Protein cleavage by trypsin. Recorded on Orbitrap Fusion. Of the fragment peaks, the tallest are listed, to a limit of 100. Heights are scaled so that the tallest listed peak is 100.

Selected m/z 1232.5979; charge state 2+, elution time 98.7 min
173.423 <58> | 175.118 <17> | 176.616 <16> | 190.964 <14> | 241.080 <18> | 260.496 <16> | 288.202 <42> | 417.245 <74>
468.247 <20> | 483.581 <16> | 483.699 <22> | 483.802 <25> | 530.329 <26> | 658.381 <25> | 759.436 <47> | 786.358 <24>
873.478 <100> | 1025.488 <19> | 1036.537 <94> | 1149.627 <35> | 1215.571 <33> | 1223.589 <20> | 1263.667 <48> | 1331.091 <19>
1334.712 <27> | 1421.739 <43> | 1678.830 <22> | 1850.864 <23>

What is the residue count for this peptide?
It contains 22 residues.

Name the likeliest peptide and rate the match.
- ALTEAQGDQESANLYNTQIEIR (prob. 99%)

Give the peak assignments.
175.118 → y1
288.202 → y2
417.245 → y3
468.247 → b5-H2O
530.329 → y4
658.381 → y5
759.436 → y6
786.358 → b8
873.478 → y7
1025.488 → y18^2+
1036.537 → y8
1149.627 → y9
1223.589 → prec-H2O^2+
1263.667 → y10
1334.712 → y11
1421.739 → y12
1678.830 → y14
1850.864 → y16

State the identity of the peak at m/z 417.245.
The annotation at m/z 417.245 is y3, which stands for the last 3 residues (EIR), charge 1+.

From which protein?
Sodium pump decarboxylase, gamma subunit (GPL26_09410, A0AA41FDG9, Enterocloster citroniae), residues 73 to 94 (shared; other genes: 1).